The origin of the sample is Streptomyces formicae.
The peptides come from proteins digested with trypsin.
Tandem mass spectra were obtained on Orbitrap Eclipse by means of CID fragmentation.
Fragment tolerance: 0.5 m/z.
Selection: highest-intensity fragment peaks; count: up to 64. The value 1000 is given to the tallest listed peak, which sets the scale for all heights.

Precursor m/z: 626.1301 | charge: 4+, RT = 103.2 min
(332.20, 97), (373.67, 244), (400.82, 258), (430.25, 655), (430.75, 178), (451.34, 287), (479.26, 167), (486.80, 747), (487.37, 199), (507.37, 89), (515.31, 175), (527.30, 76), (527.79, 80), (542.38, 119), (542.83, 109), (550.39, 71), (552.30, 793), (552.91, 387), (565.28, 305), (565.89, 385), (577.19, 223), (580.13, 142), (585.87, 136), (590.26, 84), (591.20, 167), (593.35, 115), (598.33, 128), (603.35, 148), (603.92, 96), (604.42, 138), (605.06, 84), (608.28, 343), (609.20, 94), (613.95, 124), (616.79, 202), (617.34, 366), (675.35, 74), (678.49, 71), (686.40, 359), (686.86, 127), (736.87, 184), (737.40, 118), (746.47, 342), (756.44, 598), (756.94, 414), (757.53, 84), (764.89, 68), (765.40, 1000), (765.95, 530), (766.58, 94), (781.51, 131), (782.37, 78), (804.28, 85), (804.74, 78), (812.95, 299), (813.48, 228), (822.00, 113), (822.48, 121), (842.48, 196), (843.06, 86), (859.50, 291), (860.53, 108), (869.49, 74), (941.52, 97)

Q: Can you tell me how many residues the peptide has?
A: It contains 17 residues.

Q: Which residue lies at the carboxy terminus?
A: K, lysine.

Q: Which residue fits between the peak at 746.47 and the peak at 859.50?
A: It works out to 113.03, which fits leucine or isoleucine (L/I) (residue mass 113.08).

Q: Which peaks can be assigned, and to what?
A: y1 +K[TMTpro] (451.34), y2 +V (550.39), y9++ (686.40), y10++ +T (736.87), y11++ +G (765.40), y12++ +L (822.00), b3 +[TMTpro]-QIE (675.35), b4 +A (746.47), b5 +L (859.50), b8++ +LGT (565.89), y13-H2O++ (869.49), b5-NH3 or b13-H2O++ (842.48), b5 isotope (860.53)

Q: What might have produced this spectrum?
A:
#1 [TMTpro]-QIEALLGTPVFLDLHVK[TMTpro]	99%

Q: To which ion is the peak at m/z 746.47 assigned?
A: The annotation at m/z 746.47 is b4, which stands for the first 4 residues (QIEA), charge 1+.

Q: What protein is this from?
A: GTPase Era (era, A0A291Q827), residues 287 to 303.

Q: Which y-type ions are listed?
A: y1, y2, y9, y10, y11 and y12.